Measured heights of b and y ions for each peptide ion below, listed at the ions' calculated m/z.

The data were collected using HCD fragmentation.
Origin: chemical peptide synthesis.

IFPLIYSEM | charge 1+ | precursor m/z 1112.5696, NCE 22
[261.1598,19] b2
[279.1009,8] y2
[358.2125,52] b3
[366.1329,19] y3
[471.2966,210] b4
[529.1963,48] y4
[584.3807,500] b5
[642.2803,112] y5
[747.4440,485] b6
[834.4760,173] b7
[852.4172,999] y7
[963.5186,375] b8
[999.4856,38] y8

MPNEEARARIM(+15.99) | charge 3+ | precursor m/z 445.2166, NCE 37
[166.0532,175] y1
[279.1373,51] y2
[367.2105,294] y6(2+)
[431.7318,121] y7(2+)
[496.2531,157] y8(2+)
[506.2755,154] y4
[553.2746,882] y9(2+)
[601.8010,999] y10(2+)

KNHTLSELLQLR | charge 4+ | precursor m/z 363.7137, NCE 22
[175.1190,160] y1
[208.6344,18] y3(2+)
[265.1765,37] y4(2+)
[288.2030,367] y2
[341.1876,37] b6(2+)
[405.7089,470] b7(2+)
[416.2616,759] y3
[462.2509,999] b8(2+)
[518.7929,90] b9(2+)
[529.3456,118] y4
[594.3358,18] b5
[810.4105,108] b7
[923.4945,44] b8

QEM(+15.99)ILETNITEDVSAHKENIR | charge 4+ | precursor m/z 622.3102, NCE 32
[175.1190,202] y1
[405.1439,74] b3
[477.7594,134] y8(2+)
[518.2279,193] b4
[527.2936,149] y9(2+)
[531.2885,86] y4
[584.8071,254] y10(2+)
[631.3120,115] b5
[649.3284,601] y11(2+)
[659.3835,106] y5
[699.8522,999] y12(2+)
[756.3943,237] y13(2+)
[760.3546,128] b6
[796.4424,117] y6
[813.4157,93] y14(2+)
[863.9396,70] y15(2+)
[867.4796,85] y7
[954.5115,179] y8